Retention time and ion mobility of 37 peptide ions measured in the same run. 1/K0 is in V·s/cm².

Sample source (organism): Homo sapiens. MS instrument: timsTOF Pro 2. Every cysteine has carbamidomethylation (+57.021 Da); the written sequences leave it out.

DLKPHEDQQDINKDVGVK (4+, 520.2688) RT 38.4 min; 1/K0 = 0.891
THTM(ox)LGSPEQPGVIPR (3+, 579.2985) RT 48.1 min; 1/K0 = 0.885
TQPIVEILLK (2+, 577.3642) RT 89.3 min; 1/K0 = 0.911
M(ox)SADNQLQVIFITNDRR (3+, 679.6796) RT 68.8 min; 1/K0 = 0.966
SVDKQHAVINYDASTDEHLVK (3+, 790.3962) RT 47.3 min; 1/K0 = 1.067
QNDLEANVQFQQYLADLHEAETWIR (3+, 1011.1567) RT 100.5 min; 1/K0 = 1.079
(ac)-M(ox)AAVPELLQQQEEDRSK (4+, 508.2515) RT 72.7 min; 1/K0 = 0.817
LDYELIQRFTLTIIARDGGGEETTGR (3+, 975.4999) RT 101.8 min; 1/K0 = 1.240
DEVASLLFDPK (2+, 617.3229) RT 79.9 min; 1/K0 = 0.976
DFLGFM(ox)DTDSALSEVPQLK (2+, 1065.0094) RT 94.9 min; 1/K0 = 1.219
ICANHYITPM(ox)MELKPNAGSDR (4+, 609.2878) RT 55.4 min; 1/K0 = 0.937
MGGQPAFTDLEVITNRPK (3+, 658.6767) RT 71.1 min; 1/K0 = 0.925
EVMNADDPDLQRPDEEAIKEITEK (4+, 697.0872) RT 68.2 min; 1/K0 = 0.969
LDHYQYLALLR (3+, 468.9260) RT 70.0 min; 1/K0 = 0.827
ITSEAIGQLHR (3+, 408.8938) RT 40.6 min; 1/K0 = 0.772
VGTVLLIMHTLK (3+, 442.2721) RT 73.7 min; 1/K0 = 0.831
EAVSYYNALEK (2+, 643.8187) RT 55.1 min; 1/K0 = 0.973
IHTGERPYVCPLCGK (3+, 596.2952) RT 40.2 min; 1/K0 = 0.896
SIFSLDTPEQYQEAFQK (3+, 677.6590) RT 83.6 min; 1/K0 = 0.923
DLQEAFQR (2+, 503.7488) RT 50.8 min; 1/K0 = 0.857
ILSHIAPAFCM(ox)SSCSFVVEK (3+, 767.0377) RT 70.4 min; 1/K0 = 0.931
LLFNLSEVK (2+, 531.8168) RT 76.0 min; 1/K0 = 0.905
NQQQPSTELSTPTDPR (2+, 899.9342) RT 44.1 min; 1/K0 = 1.126
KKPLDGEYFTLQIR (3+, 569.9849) RT 62.8 min; 1/K0 = 0.872
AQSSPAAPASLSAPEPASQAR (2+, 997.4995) RT 51.6 min; 1/K0 = 1.188
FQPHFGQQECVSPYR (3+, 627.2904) RT 52.9 min; 1/K0 = 0.926
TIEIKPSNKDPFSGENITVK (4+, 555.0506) RT 60.1 min; 1/K0 = 0.930
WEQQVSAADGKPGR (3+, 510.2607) RT 32.9 min; 1/K0 = 0.882
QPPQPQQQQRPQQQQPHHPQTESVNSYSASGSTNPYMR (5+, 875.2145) RT 41.0 min; 1/K0 = 1.079
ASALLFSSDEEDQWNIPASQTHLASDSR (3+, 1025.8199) RT 80.2 min; 1/K0 = 1.091
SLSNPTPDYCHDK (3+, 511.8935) RT 34.9 min; 1/K0 = 0.826
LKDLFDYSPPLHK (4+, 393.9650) RT 62.6 min; 1/K0 = 0.765
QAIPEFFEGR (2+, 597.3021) RT 68.4 min; 1/K0 = 0.927
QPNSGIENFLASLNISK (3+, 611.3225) RT 94.1 min; 1/K0 = 0.891
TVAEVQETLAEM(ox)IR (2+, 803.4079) RT 68.2 min; 1/K0 = 1.086
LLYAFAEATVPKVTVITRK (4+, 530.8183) RT 75.8 min; 1/K0 = 0.867
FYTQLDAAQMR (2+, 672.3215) RT 59.0 min; 1/K0 = 1.004